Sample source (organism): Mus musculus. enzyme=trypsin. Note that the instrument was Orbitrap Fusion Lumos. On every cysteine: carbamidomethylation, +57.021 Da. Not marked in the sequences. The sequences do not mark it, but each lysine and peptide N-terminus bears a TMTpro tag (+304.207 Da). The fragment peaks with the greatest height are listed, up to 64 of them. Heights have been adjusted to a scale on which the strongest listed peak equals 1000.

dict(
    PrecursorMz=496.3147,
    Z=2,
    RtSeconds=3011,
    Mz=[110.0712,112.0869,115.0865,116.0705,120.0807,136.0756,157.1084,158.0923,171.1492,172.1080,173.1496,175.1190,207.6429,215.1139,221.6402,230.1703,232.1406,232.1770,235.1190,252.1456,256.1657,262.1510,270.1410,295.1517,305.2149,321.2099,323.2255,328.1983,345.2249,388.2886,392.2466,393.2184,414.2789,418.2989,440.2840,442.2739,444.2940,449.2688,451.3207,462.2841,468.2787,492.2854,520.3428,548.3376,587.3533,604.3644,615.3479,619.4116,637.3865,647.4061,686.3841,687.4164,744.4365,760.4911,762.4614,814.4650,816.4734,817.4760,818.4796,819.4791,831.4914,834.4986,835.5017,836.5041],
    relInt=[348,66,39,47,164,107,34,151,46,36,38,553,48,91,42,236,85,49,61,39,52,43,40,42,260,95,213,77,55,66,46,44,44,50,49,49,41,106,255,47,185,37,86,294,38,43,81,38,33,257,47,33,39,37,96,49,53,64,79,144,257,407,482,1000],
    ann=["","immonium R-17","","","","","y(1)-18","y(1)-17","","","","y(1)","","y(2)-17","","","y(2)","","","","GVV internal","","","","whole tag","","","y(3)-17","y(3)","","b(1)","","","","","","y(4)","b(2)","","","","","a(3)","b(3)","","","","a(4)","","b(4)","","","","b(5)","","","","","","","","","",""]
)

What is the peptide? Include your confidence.
SGVVLGR 99%

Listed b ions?
b1, b2, b3, b4 and b5.

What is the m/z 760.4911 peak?
You are looking at b(5) at m/z 760.4911, which corresponds to the first 5 residues (SGVVL), charge 1+.

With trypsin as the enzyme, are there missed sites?
No.

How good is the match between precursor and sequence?
Theory gives m/z 496.3146; the error is then +0.2 ppm.